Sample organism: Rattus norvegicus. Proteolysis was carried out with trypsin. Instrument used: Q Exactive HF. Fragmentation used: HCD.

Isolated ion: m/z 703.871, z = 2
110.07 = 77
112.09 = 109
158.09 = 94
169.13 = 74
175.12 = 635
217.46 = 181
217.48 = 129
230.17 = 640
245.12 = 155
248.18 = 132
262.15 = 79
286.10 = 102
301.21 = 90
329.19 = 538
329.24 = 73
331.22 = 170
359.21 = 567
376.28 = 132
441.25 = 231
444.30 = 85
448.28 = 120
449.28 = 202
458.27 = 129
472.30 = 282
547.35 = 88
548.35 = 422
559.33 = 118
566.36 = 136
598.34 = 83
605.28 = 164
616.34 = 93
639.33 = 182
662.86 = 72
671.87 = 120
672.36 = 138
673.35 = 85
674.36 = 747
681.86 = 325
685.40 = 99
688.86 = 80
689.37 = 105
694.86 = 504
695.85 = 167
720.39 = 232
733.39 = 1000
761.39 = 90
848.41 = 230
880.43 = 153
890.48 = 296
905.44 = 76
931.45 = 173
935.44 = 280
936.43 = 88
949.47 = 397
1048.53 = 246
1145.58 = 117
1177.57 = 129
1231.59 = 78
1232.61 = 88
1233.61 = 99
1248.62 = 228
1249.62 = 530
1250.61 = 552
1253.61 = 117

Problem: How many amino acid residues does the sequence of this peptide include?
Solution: Residue count: 11.

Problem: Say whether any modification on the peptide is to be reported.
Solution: Yes, the peptide is modified: a TMT 6/10/11-plex tag on the N-terminus.

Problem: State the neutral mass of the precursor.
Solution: Evaluating 2 × (m/z − 1.00728) gives 1405.727 Da.

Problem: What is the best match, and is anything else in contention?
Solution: [TMT6plex]-EISDSSTPVSR (prob. 99%)

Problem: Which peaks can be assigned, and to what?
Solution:
* 112.09 = immonium R-NH3
* 158.09 = y1-NH3+
* 175.12 = y1+
* 230.17 = whole tag
* 245.12 = y2-NH3+
* 262.15 = y2+
* 331.22 = a1+
* 359.21 = b1+
* 441.25 = y4-NH3+
* 444.30 = a2+
* 458.27 = y4+
* 472.30 = b2+
* 559.33 = b3+
* 674.36 = b4+
* 694.86 = precursor-H2O++
* 733.39 = y7+
* 761.39 = b5+
* 848.41 = b6+
* 931.45 = b7-H2O+
* 935.44 = y9+
* 949.47 = b7+
* 1048.53 = y10+
* 1145.58 = b9+

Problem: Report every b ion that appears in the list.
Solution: b1, b2, b3, b4, b5, b6, b7 and b9.

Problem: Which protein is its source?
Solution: UDP-glucose:glycoprotein glucosyltransferase 1 (Uggt1, Q9JLA3), residues 802 to 812; the same sequence is also encoded elsewhere (other genes: 1).

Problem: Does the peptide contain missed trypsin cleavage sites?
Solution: None present.

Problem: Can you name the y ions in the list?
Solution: y1, y2, y4, y7, y9 and y10.